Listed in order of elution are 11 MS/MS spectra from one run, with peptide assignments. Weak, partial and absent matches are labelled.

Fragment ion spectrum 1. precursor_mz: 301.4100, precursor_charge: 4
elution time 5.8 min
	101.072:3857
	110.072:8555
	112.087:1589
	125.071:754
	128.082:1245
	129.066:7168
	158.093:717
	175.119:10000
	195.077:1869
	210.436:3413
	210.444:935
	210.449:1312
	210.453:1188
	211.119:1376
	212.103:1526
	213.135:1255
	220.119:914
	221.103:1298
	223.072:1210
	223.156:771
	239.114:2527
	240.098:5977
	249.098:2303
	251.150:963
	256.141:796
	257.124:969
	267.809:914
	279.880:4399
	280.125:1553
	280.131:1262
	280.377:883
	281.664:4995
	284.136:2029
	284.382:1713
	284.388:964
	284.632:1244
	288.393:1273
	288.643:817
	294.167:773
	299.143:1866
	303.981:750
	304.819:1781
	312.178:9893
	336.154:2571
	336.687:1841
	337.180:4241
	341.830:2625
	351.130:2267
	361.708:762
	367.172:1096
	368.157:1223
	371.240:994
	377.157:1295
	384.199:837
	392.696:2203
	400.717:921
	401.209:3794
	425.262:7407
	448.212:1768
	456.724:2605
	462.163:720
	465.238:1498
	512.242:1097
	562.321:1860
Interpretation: QQQQQHLHR - 99%
Explained intensity: 51%
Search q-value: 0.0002
Peak labels:
ion	m/z
a1	101.072
immonium H	110.072
immonium R-17	112.087
y1-17	158.093
y1	175.119
y3^2	213.135
int. HL-28	223.156
b2-18	239.114
b2-17	240.098
int. HL	251.150
b2	257.124
y4^2	281.664
y2-18	294.167
y2	312.178
y5-17^2	337.180
b3-18	367.172
b3-17	368.157
y6-17^2	401.209
y3	425.262
y7-17^2	465.238
y4	562.321

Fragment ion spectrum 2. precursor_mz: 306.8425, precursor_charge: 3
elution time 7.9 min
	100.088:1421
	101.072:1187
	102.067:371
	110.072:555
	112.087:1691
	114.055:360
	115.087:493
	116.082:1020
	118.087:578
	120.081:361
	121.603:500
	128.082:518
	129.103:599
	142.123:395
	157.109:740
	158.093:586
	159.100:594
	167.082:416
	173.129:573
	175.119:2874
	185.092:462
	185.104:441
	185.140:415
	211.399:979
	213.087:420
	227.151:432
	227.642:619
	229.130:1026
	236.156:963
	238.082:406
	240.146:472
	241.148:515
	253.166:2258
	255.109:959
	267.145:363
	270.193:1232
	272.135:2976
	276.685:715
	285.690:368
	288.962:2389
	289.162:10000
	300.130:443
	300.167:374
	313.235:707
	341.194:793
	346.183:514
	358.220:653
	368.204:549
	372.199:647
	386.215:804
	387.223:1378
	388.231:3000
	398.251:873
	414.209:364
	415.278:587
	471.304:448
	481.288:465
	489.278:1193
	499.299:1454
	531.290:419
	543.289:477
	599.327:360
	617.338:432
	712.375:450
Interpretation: RLQTASSR - 60% / something else - 40%
Peak labels:
ion	m/z
immonium Q	101.072
immonium R-17	112.087
y1-18	157.109
y1-17	158.093
y1	175.119
b4-18^2	241.148
b2-17	253.166
b2	270.193
b3	398.251
a4	471.304
b4-18	481.288
b4	499.299

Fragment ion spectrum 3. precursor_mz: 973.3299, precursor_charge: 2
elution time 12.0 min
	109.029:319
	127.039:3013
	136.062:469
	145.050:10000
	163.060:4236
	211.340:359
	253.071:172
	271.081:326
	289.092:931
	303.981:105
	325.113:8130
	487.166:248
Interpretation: unknown

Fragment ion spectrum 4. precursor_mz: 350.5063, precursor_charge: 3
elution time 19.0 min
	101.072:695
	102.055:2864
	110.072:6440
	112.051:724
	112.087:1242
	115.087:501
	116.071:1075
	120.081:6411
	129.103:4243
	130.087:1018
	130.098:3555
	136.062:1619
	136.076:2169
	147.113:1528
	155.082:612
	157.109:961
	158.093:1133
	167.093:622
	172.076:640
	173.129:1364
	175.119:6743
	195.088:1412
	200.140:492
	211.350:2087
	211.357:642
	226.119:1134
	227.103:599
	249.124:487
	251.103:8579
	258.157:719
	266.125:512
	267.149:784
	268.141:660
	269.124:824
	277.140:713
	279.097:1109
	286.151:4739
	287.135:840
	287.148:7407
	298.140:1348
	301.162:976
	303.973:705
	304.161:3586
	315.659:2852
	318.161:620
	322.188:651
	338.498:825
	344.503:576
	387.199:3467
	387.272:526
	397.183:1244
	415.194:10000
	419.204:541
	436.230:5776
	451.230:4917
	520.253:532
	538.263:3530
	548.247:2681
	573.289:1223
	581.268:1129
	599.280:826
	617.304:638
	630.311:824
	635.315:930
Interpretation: REEPSFER - 99%
Explained intensity: 47%
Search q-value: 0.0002
Peak labels:
ion	m/z
immonium E	102.055
immonium R-17	112.087
immonium F	120.081
y1-18	157.109
y1-17	158.093
y1	175.119
y3^2	226.119
int. EP	227.103
a2	258.157
b2-18	268.141
b2-17	269.124
b2	286.151
y2-17	287.135
y2	304.161
y5^2	318.161
p-18^3	344.503
a3	387.199
b3-18	397.183
b3	415.194
y3	451.230
y4-18	520.253
y4	538.263
b5-18	581.268
b5	599.280
y5-18	617.304
y5	635.315

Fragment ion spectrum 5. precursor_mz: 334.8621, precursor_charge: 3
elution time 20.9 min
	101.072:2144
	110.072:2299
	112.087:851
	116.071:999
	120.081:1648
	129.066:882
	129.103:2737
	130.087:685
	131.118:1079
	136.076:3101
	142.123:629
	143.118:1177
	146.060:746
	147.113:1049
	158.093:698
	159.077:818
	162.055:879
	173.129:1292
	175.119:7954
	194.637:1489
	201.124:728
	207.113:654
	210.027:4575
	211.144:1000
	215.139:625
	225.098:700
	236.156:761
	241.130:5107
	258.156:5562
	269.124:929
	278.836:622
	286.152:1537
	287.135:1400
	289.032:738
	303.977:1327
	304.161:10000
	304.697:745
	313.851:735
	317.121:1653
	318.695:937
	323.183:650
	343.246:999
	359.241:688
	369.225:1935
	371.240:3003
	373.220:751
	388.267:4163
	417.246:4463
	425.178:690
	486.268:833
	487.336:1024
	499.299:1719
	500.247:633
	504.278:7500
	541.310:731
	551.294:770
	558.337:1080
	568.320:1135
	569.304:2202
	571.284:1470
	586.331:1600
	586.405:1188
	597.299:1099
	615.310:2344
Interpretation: TRLQSLER - 99%
Explained intensity: 55%
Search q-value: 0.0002
Peak labels:
ion	m/z
immonium Q	101.072
immonium R-17	112.087
y1-17	158.093
int. SL-28	173.129
y1	175.119
int. SL	201.124
b2-17	241.130
b2	258.156
y2-18	286.152
y2-17	287.135
y2	304.161
a3	343.246
b3	371.240
y3	417.246
y4-18	486.268
b4	499.299
y4	504.278
a5	558.337
b5-18	568.320
b5-17	569.304
b5	586.331
y5-17	615.310

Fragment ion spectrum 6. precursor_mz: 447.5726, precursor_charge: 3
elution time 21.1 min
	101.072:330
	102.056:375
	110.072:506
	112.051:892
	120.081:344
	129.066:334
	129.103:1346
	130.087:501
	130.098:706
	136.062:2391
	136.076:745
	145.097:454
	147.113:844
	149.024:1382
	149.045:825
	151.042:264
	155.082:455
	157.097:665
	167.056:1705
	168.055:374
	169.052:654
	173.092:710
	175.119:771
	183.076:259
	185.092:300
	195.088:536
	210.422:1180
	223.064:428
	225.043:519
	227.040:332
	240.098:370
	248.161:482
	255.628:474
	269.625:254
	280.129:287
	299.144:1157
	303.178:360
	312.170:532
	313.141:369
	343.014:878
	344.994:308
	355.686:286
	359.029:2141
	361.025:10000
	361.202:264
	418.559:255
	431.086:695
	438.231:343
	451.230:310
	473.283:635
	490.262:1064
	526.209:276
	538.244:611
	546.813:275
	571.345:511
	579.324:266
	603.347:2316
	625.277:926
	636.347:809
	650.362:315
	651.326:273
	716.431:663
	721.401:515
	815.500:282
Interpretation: SPGHM(ox)VILNQTK - 99%
Explained intensity: 22%
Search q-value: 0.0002
Peak labels:
ion	m/z
immonium Q	101.072
immonium H	110.072
y1-18	129.103
y1-17	130.087
y1	147.113
a2	157.097
b2	185.092
y2	248.161
b6^2	313.141
y11^3	418.559
y4	490.262
b5	526.209
y5	603.347
b6	625.277
y6	716.431
y7	815.500

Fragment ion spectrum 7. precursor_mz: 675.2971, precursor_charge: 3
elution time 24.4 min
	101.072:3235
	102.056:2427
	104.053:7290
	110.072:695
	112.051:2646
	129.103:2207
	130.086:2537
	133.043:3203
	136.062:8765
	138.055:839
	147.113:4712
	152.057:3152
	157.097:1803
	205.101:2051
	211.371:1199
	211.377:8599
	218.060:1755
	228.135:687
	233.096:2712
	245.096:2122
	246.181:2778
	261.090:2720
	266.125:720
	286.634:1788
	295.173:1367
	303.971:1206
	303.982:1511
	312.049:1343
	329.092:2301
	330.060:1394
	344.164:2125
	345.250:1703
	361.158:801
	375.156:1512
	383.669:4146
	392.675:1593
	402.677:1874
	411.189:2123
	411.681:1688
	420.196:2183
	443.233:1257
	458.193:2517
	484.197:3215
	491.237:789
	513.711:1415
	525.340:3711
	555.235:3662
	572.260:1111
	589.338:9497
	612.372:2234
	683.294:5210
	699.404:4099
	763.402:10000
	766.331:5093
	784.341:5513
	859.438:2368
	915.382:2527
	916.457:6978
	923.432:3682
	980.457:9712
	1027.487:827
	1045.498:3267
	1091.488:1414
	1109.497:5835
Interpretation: AM(ox)HQAQTMEGC(cam)SSPM(ox)VVK - 99%
Explained intensity: 75%
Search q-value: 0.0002
Peak labels:
ion	m/z
immonium Q	101.072
immonium E	102.056
immonium M	104.053
immonium H	110.072
y1-18	129.103
y1-17	130.086
immonium C(cam)	133.043
y1	147.113
int. TM-28	205.101
int. GC(cam)	218.060
int. TM	233.096
int. PM(ox)	245.096
y2	246.181
int. ME	261.090
int. HQ	266.125
y5^2	295.173
int. PM(ox)V	344.164
y3	345.250
b7-18^2	383.669
b7^2	392.675
int. PM(ox)VV	443.233
b8^2	458.193
b4	484.197
b5-64	491.237
b9-18^2	513.711
y5-64	525.340
b5	555.235
y5	589.338
y6-64	612.372
b6	683.294
y7-64	699.404
y7	763.402
b7-18	766.331
b7	784.341
y8-64	859.438
b8	915.382
y9-64	916.457
y8	923.432
y9	980.457
y10-64	1045.498
y10-18	1091.488
y10	1109.497

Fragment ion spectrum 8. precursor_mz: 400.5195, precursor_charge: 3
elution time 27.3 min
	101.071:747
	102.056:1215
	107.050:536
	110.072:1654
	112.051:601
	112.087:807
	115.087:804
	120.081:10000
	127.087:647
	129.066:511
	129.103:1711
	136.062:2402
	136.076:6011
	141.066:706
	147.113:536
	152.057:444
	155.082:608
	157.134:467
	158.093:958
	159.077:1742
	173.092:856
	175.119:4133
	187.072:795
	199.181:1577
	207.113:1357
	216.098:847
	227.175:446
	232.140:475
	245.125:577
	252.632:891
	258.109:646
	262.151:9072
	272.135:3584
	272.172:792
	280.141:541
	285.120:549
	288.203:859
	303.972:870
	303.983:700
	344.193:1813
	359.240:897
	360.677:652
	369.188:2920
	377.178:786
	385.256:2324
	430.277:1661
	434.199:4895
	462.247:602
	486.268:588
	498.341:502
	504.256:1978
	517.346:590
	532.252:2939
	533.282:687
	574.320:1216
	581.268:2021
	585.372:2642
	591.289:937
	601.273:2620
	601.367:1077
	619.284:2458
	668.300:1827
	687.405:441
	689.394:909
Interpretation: RDPYSFGDSR - 99%
Explained intensity: 57%
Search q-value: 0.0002
Peak labels:
ion	m/z
immonium R-17	112.087
immonium F	120.081
immonium Y	136.076
y1-17	158.093
y1	175.119
y2-17	245.125
y2	262.151
b2	272.135
b3	369.188
y3	377.178
y4	434.199
a4	504.256
b4	532.252
y5	581.268
a5	591.289
b5-18	601.273
b5	619.284
y6	668.300

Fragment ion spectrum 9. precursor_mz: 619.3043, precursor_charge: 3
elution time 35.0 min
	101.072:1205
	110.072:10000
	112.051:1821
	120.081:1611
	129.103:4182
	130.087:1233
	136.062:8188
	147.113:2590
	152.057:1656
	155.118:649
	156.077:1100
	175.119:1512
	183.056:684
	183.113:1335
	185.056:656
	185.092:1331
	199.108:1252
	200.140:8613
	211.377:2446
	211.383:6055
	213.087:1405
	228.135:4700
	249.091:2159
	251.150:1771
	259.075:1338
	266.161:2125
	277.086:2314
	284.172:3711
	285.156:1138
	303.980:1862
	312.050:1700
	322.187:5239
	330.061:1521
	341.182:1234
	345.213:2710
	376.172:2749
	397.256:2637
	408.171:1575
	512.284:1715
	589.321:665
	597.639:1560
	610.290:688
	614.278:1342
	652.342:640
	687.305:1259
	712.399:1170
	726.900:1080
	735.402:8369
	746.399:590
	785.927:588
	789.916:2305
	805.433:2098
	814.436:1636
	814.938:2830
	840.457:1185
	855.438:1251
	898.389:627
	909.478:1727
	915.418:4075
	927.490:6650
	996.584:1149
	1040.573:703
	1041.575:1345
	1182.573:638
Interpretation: none found

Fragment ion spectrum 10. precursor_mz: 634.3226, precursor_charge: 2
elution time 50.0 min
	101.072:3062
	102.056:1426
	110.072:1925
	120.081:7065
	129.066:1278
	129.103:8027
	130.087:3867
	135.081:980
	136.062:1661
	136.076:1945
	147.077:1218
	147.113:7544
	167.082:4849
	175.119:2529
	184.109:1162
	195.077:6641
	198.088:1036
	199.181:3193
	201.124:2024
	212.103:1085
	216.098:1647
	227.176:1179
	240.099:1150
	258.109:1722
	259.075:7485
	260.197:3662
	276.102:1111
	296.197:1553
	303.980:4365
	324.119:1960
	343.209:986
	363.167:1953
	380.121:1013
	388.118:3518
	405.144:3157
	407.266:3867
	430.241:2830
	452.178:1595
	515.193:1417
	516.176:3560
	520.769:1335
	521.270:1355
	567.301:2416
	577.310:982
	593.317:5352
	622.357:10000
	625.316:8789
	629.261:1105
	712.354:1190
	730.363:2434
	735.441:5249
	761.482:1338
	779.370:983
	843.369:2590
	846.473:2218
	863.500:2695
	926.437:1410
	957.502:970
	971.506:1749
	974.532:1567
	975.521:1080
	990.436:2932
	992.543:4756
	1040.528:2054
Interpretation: QM(ox)EQISQFLK - 99%
Explained intensity: 63%
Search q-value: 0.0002
Peak labels:
ion	m/z
a1	101.072
immonium E	102.056
immonium F	120.081
y1-18	129.103
y1-17	130.087
y1	147.113
int. SQ-18	198.088
int. IS	201.124
b2-64	212.103
int. SQ	216.098
int. EQ-18	240.099
int. EQ	258.109
b2-17	259.075
y2	260.197
b2	276.102
int. SQF	363.167
b3-17	388.118
b3	405.144
y3	407.266
b4-18	515.193
b4-17	516.176
y5	622.357
p-18^2	625.316
b5-17	629.261
y6	735.441
b7-18	843.369
y7-17	846.473
y7	863.500
y8-18	974.532
y8-17	975.521
b8-18	990.436
y8	992.543

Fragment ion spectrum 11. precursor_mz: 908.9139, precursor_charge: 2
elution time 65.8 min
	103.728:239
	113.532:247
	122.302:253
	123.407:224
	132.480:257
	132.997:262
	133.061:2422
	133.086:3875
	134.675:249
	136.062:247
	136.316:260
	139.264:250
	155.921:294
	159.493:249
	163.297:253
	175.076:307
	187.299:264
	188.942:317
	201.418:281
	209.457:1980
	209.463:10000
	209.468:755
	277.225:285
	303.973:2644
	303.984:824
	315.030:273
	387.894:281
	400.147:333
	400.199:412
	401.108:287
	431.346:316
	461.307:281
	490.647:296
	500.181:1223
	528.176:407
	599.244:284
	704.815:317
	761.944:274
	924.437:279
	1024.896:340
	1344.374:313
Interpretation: none found

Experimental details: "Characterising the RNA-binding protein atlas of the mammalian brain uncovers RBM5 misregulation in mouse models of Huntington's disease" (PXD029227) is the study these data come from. The sample was sourced from Mus musculus. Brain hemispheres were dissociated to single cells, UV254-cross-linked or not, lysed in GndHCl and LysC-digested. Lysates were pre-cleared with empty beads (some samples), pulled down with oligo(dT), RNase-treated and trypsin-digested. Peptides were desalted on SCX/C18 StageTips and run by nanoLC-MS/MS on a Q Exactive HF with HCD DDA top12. Experimental condition: material: brain hemisphere dissociated cells; genotype: wild type (R6/2 littermate); treatment: UV cross-linked (254 nm); extract: oligo(dT) pull-down of RNA-bound peptides; method: Q Exactive HF, C18 nanoLC, DDA. The digest was prepared with trypsin. Fragmentation: HCD.